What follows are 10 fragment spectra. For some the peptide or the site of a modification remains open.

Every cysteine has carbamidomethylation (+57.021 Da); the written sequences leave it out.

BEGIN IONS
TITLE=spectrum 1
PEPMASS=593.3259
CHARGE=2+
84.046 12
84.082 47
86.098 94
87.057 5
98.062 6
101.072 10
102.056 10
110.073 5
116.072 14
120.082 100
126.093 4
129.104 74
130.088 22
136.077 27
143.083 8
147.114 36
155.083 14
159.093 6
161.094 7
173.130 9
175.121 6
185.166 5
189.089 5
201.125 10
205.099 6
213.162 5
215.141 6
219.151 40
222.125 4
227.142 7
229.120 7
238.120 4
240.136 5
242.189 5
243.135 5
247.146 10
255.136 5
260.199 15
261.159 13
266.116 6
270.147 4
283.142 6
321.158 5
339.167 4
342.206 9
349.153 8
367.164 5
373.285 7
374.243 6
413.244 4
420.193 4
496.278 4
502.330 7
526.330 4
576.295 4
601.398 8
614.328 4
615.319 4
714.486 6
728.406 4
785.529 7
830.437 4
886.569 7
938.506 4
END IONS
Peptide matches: no confident match

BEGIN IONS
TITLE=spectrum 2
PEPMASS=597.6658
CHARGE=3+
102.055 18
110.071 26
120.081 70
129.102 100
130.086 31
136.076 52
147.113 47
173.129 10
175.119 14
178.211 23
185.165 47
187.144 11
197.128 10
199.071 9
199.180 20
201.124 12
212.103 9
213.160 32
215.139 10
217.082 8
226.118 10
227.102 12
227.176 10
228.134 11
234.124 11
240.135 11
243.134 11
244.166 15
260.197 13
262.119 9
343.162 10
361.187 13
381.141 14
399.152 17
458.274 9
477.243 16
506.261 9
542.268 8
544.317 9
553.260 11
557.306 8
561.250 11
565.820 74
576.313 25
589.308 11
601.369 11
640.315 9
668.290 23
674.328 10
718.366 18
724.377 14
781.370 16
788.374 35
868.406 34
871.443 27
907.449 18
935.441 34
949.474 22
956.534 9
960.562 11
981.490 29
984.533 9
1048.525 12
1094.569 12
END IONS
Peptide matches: no peptide assigned

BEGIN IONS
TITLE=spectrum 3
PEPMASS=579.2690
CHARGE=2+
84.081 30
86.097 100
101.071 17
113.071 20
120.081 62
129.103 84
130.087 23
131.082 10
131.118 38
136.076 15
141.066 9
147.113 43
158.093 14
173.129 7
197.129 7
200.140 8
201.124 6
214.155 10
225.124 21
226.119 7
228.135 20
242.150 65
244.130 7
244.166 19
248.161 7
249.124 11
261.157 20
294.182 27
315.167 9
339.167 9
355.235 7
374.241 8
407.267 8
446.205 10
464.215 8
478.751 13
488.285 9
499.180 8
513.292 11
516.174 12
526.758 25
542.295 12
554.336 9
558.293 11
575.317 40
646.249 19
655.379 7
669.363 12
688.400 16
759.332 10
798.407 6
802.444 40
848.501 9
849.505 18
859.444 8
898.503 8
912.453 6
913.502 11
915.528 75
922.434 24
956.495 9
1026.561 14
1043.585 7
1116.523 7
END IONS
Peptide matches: no confident match

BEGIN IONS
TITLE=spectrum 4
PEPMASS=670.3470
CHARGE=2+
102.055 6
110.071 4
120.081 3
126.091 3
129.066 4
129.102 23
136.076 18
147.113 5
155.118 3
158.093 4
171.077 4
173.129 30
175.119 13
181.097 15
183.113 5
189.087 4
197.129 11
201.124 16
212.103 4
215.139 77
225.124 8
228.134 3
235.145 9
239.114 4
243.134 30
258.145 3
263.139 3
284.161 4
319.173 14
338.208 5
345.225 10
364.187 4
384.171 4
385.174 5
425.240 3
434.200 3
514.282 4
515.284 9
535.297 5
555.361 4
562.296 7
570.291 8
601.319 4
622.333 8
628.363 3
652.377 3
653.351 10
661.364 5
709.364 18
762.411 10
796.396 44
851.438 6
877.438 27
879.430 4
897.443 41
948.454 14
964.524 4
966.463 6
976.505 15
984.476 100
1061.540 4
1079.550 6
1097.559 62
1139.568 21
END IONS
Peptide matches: no reliable match

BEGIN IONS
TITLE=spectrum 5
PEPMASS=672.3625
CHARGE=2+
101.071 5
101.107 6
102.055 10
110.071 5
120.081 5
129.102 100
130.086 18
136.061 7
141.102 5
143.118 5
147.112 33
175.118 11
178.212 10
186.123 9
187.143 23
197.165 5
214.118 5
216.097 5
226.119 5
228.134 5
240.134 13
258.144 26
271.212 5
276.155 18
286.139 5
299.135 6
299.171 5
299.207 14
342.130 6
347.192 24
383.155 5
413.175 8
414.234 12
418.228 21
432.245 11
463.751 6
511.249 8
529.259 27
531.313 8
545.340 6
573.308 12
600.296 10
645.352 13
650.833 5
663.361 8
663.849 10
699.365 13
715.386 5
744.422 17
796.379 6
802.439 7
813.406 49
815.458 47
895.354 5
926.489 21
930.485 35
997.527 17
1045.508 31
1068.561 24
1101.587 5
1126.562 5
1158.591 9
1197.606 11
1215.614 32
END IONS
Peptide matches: no peptide assigned

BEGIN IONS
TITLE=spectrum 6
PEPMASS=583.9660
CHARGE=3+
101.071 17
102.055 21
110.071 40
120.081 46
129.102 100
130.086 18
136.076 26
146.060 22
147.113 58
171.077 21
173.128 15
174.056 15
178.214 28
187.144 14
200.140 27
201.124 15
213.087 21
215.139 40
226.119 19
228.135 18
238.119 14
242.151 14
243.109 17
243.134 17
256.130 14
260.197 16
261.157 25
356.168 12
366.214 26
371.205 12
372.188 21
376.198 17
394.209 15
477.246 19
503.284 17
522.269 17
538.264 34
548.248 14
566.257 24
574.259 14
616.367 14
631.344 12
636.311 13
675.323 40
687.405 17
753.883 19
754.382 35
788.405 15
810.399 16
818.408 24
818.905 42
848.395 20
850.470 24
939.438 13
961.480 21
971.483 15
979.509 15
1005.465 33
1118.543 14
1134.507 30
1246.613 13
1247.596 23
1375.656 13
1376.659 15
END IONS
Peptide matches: unassigned

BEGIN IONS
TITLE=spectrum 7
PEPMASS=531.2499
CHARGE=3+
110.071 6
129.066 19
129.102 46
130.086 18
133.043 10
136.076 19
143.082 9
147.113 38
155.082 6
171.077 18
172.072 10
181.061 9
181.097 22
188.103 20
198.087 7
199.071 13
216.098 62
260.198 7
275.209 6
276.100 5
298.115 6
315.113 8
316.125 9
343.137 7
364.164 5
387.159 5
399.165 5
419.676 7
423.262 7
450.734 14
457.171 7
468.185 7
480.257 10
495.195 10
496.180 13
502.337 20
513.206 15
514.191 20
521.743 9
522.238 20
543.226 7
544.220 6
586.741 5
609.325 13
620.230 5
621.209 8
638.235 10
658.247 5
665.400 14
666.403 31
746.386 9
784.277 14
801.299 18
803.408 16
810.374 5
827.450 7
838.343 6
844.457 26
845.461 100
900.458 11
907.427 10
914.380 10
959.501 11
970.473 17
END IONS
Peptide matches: not identified

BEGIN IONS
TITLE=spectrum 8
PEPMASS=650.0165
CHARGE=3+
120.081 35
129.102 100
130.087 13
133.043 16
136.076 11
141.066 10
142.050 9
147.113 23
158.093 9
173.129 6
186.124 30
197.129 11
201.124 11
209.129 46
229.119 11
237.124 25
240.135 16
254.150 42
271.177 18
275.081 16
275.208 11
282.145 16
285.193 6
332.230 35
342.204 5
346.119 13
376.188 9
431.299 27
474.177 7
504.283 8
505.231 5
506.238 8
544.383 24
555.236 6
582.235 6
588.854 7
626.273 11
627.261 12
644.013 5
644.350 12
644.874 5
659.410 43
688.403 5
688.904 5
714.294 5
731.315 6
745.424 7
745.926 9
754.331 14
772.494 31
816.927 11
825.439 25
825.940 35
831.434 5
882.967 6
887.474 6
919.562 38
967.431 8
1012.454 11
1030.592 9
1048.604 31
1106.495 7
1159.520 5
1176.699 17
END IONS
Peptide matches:
1. LT(ph)INIHQEFN(deam)IKLRK 0.98
Mods: phosphorylation on T2 and deamidation on N10; Formula: C85H143N24O26P; Error: -3.4 ppm; Share of listed intensity explained: 40%; Residues whose order the peaks leave open: L1-H6, N10-I11, K12-R14
Fragment annotation:
Imm-F	120.081
y1-H2O	129.102
y1-NH3	130.087
y1	147.113
b2-H3PO4	197.129
int. FN(deam)I	376.188
int. FN(deam)IK	504.283
int. EFN(deam)I	505.231
b8-H2O(2+)	506.238
y4	544.383
y9(2+)	588.854
prec-H2O(3+)	644.013
prec-NH3(3+)	644.350
b6-H2O	754.331
y6	772.494
y7	919.562
b8-NH3	1012.454
y8-H2O	1030.592
y8	1048.604
b9-NH3	1159.520
y9	1176.699

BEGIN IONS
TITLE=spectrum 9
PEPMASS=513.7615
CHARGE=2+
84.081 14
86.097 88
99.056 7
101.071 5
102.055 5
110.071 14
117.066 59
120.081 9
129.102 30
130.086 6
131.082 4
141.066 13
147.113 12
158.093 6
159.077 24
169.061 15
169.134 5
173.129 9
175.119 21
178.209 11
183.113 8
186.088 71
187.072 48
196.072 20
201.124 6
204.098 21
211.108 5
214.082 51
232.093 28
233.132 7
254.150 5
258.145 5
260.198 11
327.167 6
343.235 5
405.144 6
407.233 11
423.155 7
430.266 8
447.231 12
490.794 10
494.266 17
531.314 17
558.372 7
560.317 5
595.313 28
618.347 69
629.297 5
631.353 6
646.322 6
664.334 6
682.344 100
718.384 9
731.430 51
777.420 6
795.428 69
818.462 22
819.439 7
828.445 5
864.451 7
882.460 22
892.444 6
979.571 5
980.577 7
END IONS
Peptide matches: no reliable match

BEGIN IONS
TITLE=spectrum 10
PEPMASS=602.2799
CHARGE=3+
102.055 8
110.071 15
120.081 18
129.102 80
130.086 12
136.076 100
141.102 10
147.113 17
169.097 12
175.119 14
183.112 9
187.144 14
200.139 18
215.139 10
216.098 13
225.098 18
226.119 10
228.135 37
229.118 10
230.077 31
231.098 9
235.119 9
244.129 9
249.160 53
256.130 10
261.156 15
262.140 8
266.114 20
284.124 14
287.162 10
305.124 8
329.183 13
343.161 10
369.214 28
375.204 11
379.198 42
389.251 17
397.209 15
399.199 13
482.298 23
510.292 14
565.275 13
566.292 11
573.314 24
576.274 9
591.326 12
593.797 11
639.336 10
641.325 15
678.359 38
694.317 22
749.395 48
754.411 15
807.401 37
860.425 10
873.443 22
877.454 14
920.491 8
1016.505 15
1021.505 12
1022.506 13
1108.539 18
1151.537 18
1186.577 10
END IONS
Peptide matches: unknown

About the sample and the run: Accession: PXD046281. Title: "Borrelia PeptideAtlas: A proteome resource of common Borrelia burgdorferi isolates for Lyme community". Origin (species): Borreliella burgdorferi.